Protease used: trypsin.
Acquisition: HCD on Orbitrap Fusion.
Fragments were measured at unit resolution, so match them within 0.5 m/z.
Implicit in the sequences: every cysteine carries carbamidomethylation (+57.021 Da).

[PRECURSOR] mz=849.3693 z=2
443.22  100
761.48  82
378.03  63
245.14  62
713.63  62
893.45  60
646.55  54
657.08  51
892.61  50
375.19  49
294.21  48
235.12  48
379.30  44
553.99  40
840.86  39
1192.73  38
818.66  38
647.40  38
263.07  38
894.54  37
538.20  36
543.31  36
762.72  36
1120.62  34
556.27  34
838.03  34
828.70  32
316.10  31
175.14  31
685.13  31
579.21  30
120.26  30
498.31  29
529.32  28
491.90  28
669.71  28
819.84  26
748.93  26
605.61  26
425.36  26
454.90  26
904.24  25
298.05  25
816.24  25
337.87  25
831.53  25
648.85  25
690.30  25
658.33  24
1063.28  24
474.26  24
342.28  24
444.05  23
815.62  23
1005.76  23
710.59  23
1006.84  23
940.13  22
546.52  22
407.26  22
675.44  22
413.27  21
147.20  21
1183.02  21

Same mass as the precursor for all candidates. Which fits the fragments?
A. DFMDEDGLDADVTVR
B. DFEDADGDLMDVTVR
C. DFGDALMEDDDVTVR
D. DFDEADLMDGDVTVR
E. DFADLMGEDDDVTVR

D: DFDEADLMDGDVTVR. Matched b and y ions per candidate: 4 for A, 6 for B, 7 for C, 10 for D and 6 for E.

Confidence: confident
Peak identities: [(120.26, "immonium F"), (175.14, "y1"), (235.12, "a2"), (245.14, "b2-H2O"), (263.07, "b2"), (375.19, "y3"), (378.03, "b3"), (474.26, "y4"), (646.55, "y6"), (675.44, "b6-H2O"), (761.48, "y7"), (840.86, "precursor-H2O(2+)"), (892.61, "y8"), (1005.76, "y9"), (1120.62, "y10")]